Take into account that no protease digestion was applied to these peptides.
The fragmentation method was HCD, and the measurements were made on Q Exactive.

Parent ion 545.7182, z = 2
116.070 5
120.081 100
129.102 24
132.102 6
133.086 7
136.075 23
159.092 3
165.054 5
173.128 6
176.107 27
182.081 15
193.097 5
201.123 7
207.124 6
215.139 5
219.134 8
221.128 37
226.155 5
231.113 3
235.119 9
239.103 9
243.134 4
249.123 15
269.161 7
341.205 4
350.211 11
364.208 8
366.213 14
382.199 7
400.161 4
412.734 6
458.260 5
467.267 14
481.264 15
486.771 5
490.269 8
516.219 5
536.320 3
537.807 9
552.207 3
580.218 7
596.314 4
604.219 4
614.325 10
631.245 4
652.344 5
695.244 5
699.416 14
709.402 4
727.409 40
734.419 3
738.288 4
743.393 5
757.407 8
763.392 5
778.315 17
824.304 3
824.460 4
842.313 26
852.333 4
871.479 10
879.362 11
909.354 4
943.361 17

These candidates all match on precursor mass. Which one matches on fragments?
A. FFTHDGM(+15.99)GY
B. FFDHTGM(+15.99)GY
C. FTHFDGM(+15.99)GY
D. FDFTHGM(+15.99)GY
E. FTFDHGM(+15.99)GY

The answer is E.

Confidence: very high, 99%
Peaks accounted for: 182.08 y1; 239.10 y2; 580.22 y5; 695.24 y6; 842.31 y7; 943.36 y8; 249.12 b2; 852.33 b7; 909.35 b8; 516.22 y5-CH4SO; 631.25 y6-CH4SO; 778.32 y7-CH4SO; 824.30 y7-H2O; 879.36 y8-CH4SO; 231.11 b2-H2O; 221.13 a2; 400.16 internal FDH; 120.08 F immonium; 136.08 Y immonium